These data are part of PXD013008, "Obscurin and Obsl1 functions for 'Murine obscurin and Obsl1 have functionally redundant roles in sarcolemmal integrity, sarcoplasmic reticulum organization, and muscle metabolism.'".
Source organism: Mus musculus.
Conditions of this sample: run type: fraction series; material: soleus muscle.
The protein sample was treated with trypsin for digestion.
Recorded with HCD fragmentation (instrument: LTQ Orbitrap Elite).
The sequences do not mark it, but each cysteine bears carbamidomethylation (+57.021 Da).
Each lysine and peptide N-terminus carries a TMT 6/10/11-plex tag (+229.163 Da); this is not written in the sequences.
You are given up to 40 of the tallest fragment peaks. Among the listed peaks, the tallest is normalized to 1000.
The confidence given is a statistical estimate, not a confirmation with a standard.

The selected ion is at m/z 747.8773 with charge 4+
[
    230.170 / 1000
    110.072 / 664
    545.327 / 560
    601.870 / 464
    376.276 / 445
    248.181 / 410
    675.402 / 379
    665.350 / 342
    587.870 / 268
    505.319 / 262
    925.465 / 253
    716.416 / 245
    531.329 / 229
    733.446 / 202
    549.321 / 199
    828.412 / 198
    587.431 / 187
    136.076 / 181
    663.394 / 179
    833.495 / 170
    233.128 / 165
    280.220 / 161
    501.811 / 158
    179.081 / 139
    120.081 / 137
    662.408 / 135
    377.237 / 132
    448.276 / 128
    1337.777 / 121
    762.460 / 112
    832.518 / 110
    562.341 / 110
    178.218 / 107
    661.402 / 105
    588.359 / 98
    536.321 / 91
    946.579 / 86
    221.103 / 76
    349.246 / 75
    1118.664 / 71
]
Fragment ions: 230.170 is whole tag; 110.072 is immonium H; 545.327 is b6(2+); 601.870 is b7(2+); 376.276 is y1; 675.402 is b8(2+); 665.350 is y3; 505.319 is y2; 925.465 is y5; 828.412 is y4; 587.431 is b1; 136.076 is immonium Y; 501.811 is b5(2+); 120.081 is immonium F; 536.321 is b6-H2O(2+)
Ranking:
* KPFGNSLFHM(ox)EDGEPYCEK | 0.99
Mass error: +1.2 ppm
Matched intensity: 58%
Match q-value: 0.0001
Protein match: LIM domain-binding protein 3 (Ldb3, Q9JKS4)
Protein positions: 637-655
Organism: Mus musculus
Order taken from the database: P2-N5, H9-E14